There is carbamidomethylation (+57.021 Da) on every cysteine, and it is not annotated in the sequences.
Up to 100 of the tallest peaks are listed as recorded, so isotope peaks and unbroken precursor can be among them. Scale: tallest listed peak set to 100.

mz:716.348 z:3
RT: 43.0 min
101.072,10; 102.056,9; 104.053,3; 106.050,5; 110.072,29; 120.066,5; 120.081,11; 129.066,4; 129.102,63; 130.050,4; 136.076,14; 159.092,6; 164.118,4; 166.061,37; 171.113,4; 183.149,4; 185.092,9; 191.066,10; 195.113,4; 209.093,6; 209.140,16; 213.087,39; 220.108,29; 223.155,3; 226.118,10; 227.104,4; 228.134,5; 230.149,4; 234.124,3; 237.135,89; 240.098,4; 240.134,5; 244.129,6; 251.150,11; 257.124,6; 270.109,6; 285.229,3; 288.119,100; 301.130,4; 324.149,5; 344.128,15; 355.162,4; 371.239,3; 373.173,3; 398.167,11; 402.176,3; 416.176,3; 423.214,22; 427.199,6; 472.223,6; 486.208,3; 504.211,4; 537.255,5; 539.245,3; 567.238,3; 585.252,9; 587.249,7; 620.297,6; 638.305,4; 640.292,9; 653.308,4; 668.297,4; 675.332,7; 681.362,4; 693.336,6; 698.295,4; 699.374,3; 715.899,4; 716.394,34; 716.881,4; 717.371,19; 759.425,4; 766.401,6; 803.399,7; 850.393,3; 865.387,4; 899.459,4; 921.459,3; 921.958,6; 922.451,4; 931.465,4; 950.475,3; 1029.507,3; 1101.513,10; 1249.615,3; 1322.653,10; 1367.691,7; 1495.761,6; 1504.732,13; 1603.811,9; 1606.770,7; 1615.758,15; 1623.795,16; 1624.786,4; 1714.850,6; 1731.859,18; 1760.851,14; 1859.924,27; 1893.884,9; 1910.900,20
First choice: VHWNTKYGDFGKAVQQPDG, probability 0.99
Theoretical neutral mass: 2146.0232 Da | Cleavages seen: 13 of 18 | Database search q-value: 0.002 | Observed mass: 2146.022 Da | Order taken from the database: V1-H2, Y7-D9, K12-A13, D18-G19
Assigned peaks: 191.066 y2; 288.119 y3; 416.176 y4; 899.459 y9; 1910.900 y17; 237.135 b2; 423.214 b3; 537.255 b4; 638.305 b5; 766.401 b6; 1101.513 b9; 653.308 b11²⁺; 1504.732 b13; 1603.811 b14; 1731.859 b15; 1859.924 b16; 270.109 y3-H2O; 398.167 y4-H2O; 1029.507 y10-NH3; 1893.884 y17-NH3; 620.297 b5-H2O; 1714.850 b15-NH3; 921.459 b16-H2O²⁺; 921.958 b16-NH3²⁺; 209.140 a2; 171.113 AV internal; 185.092 PD-CO internal; 213.087 PD internal; 226.118 QP internal; 228.134 VQ internal; 230.149 TK internal; 257.124 QQ internal; 301.130 WN internal; 402.176 WNT internal; 101.072 immonium Q; 110.072 immonium H; 120.081 immonium F; 136.076 immonium Y; 159.092 immonium W

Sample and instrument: The analysed material came from Mus musculus. A protease was not used on the sample before the peptides were measured. Spectra were acquired on Q Exactive.